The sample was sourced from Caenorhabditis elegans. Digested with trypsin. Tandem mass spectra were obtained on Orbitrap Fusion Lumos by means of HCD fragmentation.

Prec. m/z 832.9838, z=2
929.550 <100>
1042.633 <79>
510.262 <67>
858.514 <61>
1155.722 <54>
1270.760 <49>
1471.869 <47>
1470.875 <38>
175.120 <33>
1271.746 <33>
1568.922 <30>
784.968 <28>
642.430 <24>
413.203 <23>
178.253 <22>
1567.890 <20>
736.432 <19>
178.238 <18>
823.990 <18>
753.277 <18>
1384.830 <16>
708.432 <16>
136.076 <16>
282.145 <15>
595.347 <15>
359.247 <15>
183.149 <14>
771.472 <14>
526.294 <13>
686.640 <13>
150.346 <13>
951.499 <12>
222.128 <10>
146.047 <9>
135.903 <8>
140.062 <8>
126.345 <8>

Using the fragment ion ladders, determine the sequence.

Taking the precursor at m/z 832.9838 with its charge of 2+, we get a neutral mass of 1663.953 Da.

We read the y series from the C-terminus, starting from water plus a proton (19.018):
y1 175.120: +156.102 = R
y3 359.247: +184.127 = a gap (could be A + L/I, in either order)
y ion 642.430: +283.183 = an unread stretch
y ion 771.472: +129.042 = E
y ion 858.514: +87.042 = S
y ion 929.550: +71.036 = A
y ion 1042.633: +113.083 = L/I
y ion 1155.722: +113.089 = L/I
y ion 1270.760: +115.038 = D
y ion 1470.875: +200.115 = a gap (could be L/I + S, or T + V, in either order)
The whole peptide (MH+) lies 194.09 above the last y ion, matching a gap (could be G + H, in either order)

b series | from N-terminus | start H+ (1.007):
b ion 282.145: +281.138 = an unread stretch
b ion 510.262: +228.117 = a gap (could be D + L/I, or E + V, in either order)
b ion 736.432: +226.170 = perhaps L/I + L/I

The complement of y 1470.875 lies 87.05 from b 282.145: S
The complement of y 1270.760 lies 113.06 from b 282.145: L/I

That gives (194.09 Da)SLDLLASE(283.183 Da)(184.127 Da)R; these steps do not settle the rest. Read L as L or I.

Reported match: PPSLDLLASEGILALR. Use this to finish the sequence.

PP accounts for the 194.09 gap (calc. 194.106).
GIL accounts for the 283.183 gap (calc. 283.190).
AL accounts for the 184.127 gap (calc. 184.121).
Its calculated mass is 1663.951 Da, and the precursor gives 1663.953.

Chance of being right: 99%
Peak identities:
ion	m/z
y1	175.120
b3	282.145
y3	359.247
b5	510.262
int. PSLDL	526.294
y6	642.430
a7	708.432
b7	736.432
y7	771.472
precursor-H2O^2	823.990
y8	858.514
y9	929.550
y10	1042.633
y11	1155.722
y12	1270.760
y14	1470.875
y14+i	1471.869
y15	1567.890